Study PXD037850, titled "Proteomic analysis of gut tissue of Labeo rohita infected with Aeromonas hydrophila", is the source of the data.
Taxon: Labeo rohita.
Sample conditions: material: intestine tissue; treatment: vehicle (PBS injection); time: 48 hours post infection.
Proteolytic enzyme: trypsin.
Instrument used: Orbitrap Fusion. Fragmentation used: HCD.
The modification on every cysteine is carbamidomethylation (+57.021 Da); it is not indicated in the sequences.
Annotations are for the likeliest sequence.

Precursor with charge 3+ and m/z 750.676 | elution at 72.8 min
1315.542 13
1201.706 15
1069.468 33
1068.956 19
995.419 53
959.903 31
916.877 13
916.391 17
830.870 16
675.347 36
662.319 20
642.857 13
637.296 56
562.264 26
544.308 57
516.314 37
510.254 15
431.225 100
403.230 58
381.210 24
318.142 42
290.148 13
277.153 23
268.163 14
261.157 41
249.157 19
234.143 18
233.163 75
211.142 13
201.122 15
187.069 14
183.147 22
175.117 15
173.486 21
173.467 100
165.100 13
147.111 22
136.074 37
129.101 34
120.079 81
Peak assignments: 147.111 y1 +K | 234.143 y2 +S | 381.210 y3 +F | 510.254 y4 +E | 1315.542 y11 | 916.391 y16 2+ | 959.903 y17 2+ +S | 995.419 y18 2+ +A | 1068.956 y19 2+ +F | 261.157 b2 +IF | 129.101 y1-H2O | 233.163 a2 | 120.079 F immonium
Top hit: IFASGDTDKDEGLDFEEFSK
ID confidence: probable
Also possible: n/a
Modifications: none | Elemental formula: C99H144N22O38 | Monoisotopic mass: 2249.0012 Da | Explained intensity: 35% | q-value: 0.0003 | Neutral mass: 2249.006 Da | Order not fixed by the main ion series: G5-K9, D10-E16